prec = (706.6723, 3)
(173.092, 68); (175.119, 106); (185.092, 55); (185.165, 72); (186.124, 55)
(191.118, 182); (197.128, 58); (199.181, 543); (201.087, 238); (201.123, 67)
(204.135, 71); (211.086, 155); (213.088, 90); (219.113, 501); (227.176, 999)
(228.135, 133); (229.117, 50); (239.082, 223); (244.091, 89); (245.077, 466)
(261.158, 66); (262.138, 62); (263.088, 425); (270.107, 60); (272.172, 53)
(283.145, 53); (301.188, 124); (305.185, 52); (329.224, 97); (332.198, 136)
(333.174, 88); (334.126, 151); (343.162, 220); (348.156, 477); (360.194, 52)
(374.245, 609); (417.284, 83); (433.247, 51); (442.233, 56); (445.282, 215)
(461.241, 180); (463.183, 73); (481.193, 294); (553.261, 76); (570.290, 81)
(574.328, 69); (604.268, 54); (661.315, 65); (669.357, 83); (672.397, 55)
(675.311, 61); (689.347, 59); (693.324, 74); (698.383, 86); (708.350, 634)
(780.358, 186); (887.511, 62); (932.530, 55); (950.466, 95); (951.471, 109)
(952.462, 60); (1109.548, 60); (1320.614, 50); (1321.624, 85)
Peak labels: 262.138 (y2); 333.174 (y3); 693.324 (y6); 780.358 (y7); 950.466 (y9); 1320.614 (y13); 228.135 (b2); 343.162 (b3); 570.290 (b5); 669.357 (b6); 675.311 (y6-H2O); 553.261 (b5-NH3); 1321.624 (b13-NH3); 951.471 (y9 iso1)
Suggested sequence: VQDLNVEPDGTGLSC(cam)SLADK (0.90)
Modifications: carbamidomethylation on C15; Elemental formula: C87H144N24O35S; Mass error: +0.2 ppm; Taxon: Bombyx mori; Residues the ladder does not order: V1-Q2, L4-N5, P8-T11, G12-L13, C15-L17, D19-K20

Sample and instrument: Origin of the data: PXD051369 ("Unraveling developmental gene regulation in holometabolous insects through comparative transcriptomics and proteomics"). Biological source: Bombyx mori. The sample: material: whole animal; time: egg, freshly laid (white); stage: egg. Protease for the digest: trypsin. Measured on Orbitrap Exploris 480 (HCD).